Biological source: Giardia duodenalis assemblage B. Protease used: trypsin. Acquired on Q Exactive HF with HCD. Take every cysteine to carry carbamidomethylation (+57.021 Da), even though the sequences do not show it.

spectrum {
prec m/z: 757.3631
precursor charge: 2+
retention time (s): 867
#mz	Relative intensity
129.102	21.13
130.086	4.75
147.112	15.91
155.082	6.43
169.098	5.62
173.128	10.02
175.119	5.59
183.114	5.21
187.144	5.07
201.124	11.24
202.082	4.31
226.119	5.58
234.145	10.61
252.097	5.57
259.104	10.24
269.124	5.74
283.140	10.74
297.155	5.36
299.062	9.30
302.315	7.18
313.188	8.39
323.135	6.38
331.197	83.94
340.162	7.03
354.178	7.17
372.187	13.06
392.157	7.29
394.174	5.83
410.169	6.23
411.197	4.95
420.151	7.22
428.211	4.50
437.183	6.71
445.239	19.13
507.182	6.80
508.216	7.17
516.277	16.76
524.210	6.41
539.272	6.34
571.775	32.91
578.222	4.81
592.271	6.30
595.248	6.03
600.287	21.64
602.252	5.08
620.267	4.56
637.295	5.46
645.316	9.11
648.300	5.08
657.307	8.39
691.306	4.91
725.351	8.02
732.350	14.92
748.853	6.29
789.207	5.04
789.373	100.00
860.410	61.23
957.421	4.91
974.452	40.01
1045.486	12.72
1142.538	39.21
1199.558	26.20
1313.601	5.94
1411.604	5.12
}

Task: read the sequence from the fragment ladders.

The neutral mass is 1512.712 Da for the 2+ precursor at m/z 757.3631.

With water plus a proton (19.018) as the starting point, the y ladder from the C-terminus reads:
y1 147.112: +128.094 = K
y2 234.145: +87.033 = S
y3 331.197: +97.052 = P
y4 445.239: +114.042 = N
y5 516.277: +71.038 = A
y6 645.316: +129.039 = E
y7 732.350: +87.034 = S
y8 789.373: +57.023 = G
y9 860.410: +71.037 = A
y10 974.452: +114.042 = N
y11 1045.486: +71.034 = A
y12 1142.538: +97.052 = P
y13 1199.558: +57.020 = G
y14 1313.601: +114.043 = N
From: last y ion; to: whole peptide (MH+); difference: 200.12 = possibly L/I + S, or T + V

b series, read from the N-terminus, beginning at a proton (1.007):
b2 201.124: +200.117 = possibly L/I + S, or T + V
b4 372.187: +171.063 = possibly G + N
b? 725.351: +353.164 = an open gap

Partial sequence: [200.117 Da]NGPANAGSEANPSK.

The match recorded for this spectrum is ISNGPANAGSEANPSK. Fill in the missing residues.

The gap of 200.117 is IS, calculated 200.116.
The peptide's calculated mass is 1512.717 Da.

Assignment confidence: 99%
Fragment assignments:
m/z 147.112: y1
m/z 234.145: y2
m/z 331.197: y3
m/z 445.239: y4
m/z 516.277: y5
m/z 645.316: y6
m/z 732.350: y7
m/z 789.373: y8
m/z 860.410: y9
m/z 974.452: y10
m/z 1045.486: y11
m/z 1142.538: y12
m/z 571.775: y12++
m/z 1199.558: y13
m/z 600.287: y13++
m/z 1313.601: y14
m/z 657.307: y14++
m/z 201.124: b2
m/z 372.187: b4
m/z 725.351: b8
m/z 129.102: y1-H2O
m/z 130.086: y1-NH3
m/z 313.188: y3-H2O
m/z 428.211: y4-NH3
m/z 957.421: y10-NH3
m/z 648.300: y14-H2O++
m/z 183.114: b2-H2O
m/z 297.155: b3-H2O
m/z 354.178: b4-H2O
m/z 637.295: b7-NH3
m/z 173.128: a2
m/z 748.853: parent-NH3++
m/z 155.082: int(GP)
m/z 169.098: int(PA)
m/z 202.082: int(SN)
m/z 226.119: int(GPA)
m/z 259.104: int(SNG)
m/z 269.124: int(NGP)
m/z 283.140: int(PAN)
m/z 340.162: int(NGPA)
m/z 411.197: int(PANAG)